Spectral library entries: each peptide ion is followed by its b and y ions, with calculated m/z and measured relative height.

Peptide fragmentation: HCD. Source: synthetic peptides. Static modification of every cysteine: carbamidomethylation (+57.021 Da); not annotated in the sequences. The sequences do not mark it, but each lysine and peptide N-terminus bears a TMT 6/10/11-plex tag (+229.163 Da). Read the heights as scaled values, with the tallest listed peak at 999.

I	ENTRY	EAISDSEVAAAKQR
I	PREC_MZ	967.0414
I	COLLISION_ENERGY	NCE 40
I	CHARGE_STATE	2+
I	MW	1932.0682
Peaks
175.119(370) y1; 303.178(90) y2; 359.213(959) b1
430.250(999) b2; 543.334(400) b3; 594.849(90) y9^2
630.366(100) b4; 660.435(80) y3; 731.473(70) y4
745.393(450) b5; 802.510(100) y5; 832.425(70) b6
873.547(180) y6; 879.986(60) b13^2; 961.468(240) b7
972.615(220) y7; 1060.536(130) b8; 1101.658(50) y8
1131.573(100) b9; 1188.690(699) y9; 1202.610(120) b10
1273.647(70) b11; 1303.717(90) y10; 1390.749(260) y11
1503.833(70) y12; 1574.870(120) y13; 1758.964(70) b13

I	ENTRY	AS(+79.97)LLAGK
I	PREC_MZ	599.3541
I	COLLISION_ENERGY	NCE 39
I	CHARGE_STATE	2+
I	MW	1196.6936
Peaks
301.207(819) b1; 376.276(390) y1; 433.297(819) y2
468.206(140) b2; 504.334(999) y3; 581.290(30) b3
617.418(609) y4; 694.374(120) b4; 730.502(400) y5
765.411(50) b5

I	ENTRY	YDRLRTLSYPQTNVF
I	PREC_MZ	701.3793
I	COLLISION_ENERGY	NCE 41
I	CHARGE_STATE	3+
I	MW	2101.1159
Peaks
166.086(547) y1; 265.155(221) y2; 332.684(116) b3^2
393.234(126) b1; 467.277(168) b5^2; 508.260(715) b2
517.801(53) b6^2; 574.343(147) b7^2; 617.859(526) b8^2
664.362(231) b3; 699.391(999) b9^2; 747.917(337) b10^2
777.446(42) b4; 797.939(536) y13^2; 811.946(526) b11^2
862.470(74) b12^2; 919.492(358) b13^2; 933.547(32) b5

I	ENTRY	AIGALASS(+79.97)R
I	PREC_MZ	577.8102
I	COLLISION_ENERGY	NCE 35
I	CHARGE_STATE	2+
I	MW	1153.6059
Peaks
175.119(509) y1; 301.207(759) b1; 414.291(410) b2
471.313(180) b3; 542.350(689) b4; 655.434(869) b5
726.471(999) b6

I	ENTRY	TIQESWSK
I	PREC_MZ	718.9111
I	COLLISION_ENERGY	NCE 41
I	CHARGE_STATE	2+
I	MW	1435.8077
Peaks
331.218(999) b1; 376.276(390) y1; 444.302(450) b2
463.308(539) y2; 572.361(440) b3; 649.387(230) y3
701.403(400) b4; 736.419(320) y4; 788.435(280) b5
865.462(160) y5; 974.514(50) b6; 993.520(120) y6
1061.547(40) b7; 1106.604(80) y7

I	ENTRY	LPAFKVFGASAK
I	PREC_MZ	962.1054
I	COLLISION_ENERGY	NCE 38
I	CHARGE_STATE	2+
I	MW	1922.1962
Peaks
343.254(829) b1; 376.276(240) y1; 440.307(40) b2
447.313(110) y2; 511.344(110) b3; 534.345(170) y3
557.873(10) b6^2; 605.382(80) y4; 631.407(30) b7^2
633.403(50) y8^2; 658.413(100) b4; 659.918(20) b8^2
662.403(220) y5; 695.437(20) b9^2; 706.937(70) y9^2
738.953(40) b10^2; 742.456(30) y10^2; 774.471(20) b11^2
790.982(999) y11^2; 809.472(280) y6; 908.540(170) y7
1015.670(160) b5; 1114.739(90) b6; 1261.807(50) b7
1265.798(60) y8; 1318.829(40) b8; 1389.866(40) b9
1412.867(40) y9; 1476.898(20) b10; 1483.904(20) y10
1580.956(270) y11

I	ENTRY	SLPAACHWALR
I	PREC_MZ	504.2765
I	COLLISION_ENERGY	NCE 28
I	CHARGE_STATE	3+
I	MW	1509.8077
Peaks
175.119(370) y1; 341.693(529) y5^2; 359.240(470) y3
421.708(330) y6^2; 430.286(350) b2; 457.227(270) y7^2
483.755(569) b7^2; 541.272(190) y9^2; 545.319(999) y4
598.376(509) b4; 612.313(300) b9^2; 669.413(599) b5
682.378(619) y5; 829.444(539) b6; 842.409(290) y6
913.446(170) y7

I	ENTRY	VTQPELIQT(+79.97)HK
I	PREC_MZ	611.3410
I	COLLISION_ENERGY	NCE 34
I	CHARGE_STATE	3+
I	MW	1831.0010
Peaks
257.171(390) y2^2; 329.239(150) b1; 347.678(40) y3^2
376.276(989) y1; 430.286(100) b2; 468.249(110) y5^2
513.335(619) y2; 524.791(120) y6^2; 558.345(999) b3
637.839(60) y8^2; 784.440(869) b5; 897.524(719) b6
1010.608(290) b7; 1138.667(80) b8

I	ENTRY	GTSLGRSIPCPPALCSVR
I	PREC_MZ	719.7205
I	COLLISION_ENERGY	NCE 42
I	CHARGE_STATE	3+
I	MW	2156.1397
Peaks
175.119(999) y1; 274.187(110) y2; 287.192(140) b1
361.219(120) y3; 388.239(120) b2; 401.243(460) b6^2
401.716(100) y7^2; 444.759(200) b7^2; 450.242(250) y8^2
475.271(330) b3; 501.301(360) b8^2; 521.250(90) y4
549.827(50) b9^2; 588.355(300) b4; 629.842(669) b10^2
634.334(170) y5; 635.326(50) y11^2; 645.377(220) b5
678.369(170) b11^2; 705.371(170) y6; 726.895(160) b12^2
762.414(400) b13^2; 801.478(40) b6; 802.424(370) y7
818.956(90) b14^2; 885.461(70) y16^2; 898.971(40) b15^2
899.477(609) y8; 1059.507(90) y9; 1156.560(569) y10
1269.644(60) y11; 1356.676(70) y12

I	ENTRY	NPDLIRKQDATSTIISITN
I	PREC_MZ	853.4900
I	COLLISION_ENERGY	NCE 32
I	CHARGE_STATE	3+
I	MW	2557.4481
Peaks
133.061(269) y1; 234.108(999) y2; 344.213(154) b1
347.193(77) y3; 434.225(58) y4; 547.309(19) y5
556.293(230) b3; 712.443(19) b8^2; 761.440(38) y7
769.956(461) b9^2; 848.472(307) y8; 855.999(38) b11^2
899.515(38) b12^2; 950.039(230) b13^2; 1002.089(38) y16^2
1006.581(346) b14^2; 1063.123(307) b15^2; 1106.639(288) b16^2
1163.181(58) b17^2

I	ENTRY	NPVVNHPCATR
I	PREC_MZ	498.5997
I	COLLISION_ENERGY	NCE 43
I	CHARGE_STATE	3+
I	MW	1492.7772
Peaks
175.119(350) y1; 276.167(30) y2; 302.647(170) y5^2
344.213(929) b1; 347.204(110) y3; 441.266(150) b2
445.756(30) b6^2; 507.234(330) y4; 540.334(500) b3
574.298(70) b8^2; 604.287(999) y5; 639.403(370) b4
741.346(70) y6; 753.446(340) b5; 855.389(60) y7
954.457(60) y8